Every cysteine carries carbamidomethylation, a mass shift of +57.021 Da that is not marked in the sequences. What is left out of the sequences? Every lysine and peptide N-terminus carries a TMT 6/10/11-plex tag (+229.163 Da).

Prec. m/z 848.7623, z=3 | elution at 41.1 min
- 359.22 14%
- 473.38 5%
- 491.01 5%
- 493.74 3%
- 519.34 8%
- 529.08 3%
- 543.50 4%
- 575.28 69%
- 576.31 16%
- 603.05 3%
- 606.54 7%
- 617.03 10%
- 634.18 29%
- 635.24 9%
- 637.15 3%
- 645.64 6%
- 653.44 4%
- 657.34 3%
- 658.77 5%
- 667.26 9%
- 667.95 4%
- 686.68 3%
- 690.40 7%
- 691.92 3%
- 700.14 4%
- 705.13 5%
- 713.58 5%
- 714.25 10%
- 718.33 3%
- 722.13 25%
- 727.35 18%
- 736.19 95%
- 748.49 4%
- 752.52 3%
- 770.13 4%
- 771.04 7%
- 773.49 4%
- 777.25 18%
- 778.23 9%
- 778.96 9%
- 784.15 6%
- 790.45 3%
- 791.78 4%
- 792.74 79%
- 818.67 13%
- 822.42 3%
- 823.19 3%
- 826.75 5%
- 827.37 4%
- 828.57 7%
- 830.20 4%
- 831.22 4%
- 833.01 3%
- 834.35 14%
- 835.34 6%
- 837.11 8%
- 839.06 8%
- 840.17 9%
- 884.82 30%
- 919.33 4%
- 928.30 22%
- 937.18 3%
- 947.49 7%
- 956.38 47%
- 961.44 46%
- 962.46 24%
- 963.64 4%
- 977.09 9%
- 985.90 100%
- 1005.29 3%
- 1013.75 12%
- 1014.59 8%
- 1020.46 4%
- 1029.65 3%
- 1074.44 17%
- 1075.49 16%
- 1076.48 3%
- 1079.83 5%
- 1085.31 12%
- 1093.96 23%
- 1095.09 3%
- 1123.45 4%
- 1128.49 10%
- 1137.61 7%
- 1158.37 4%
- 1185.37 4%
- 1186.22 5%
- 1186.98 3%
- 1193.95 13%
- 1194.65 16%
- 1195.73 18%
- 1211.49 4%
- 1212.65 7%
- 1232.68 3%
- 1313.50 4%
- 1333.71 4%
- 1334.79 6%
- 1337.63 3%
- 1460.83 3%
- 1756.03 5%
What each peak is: {"359.22": "y3 +SPR", "575.28": "y5 +SE", "690.40": "y6 +D", "777.25": "y7 +S", "961.44": "y9 +LA", "1074.44": "y10 +L", "1211.49": "y11 +H", "956.38": "y17^2+", "1013.75": "y18^2+ +D", "519.34": "b2 +CE", "634.18": "b3 +D", "790.45": "b4 +R", "1085.31": "b7 +PVV", "1232.68": "b8 +F", "617.03": "b8^2+", "1333.71": "b9 +T", "667.26": "b9^2+", "736.19": "b10^2+ +H", "792.74": "b11^2+ +L", "884.82": "b13^2+ +LA", "928.30": "b14^2+ +S", "985.90": "b15^2+ +D", "1093.96": "b17^2+ +SE", "830.20": "y8-18", "840.17": "b12-18^2+", "727.35": "b10-17^2+ or b10-18^2+", "1128.49": "b18-17^2+ or b18-18^2+", "576.31": "y5 iso1", "635.24": "b3 iso1", "778.23": "y7 iso1", "962.46": "y9 iso1"}
Candidate: CEDRPVVFTHLLASDSESPR
Confidence: very strong, 99%
Modified residues: only the fixed ones; Calculated mass: 2543.2641 Da; Source protein: UPF0598 protein C8orf82 homolog (Q8VE95); Observed mass: 2543.265 Da; Order not shown by the fragments: C1-E2, P5-V7, L12-A13, S16-E17, S18-R20

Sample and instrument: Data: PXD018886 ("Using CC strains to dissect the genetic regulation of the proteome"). The sample is from Mus musculus. Recorded for this sample: material: liver; strain: Collaborative Cross inbred strains (mixed); mixed: 10 Collaborative Cross mice of both sexes plus pooled reference channel. The peptides result from digestion with trypsin. Spectra from Orbitrap Fusion Lumos, fragmentation method CID. Low-resolution MS/MS; allow 0.5 m/z on fragment masses.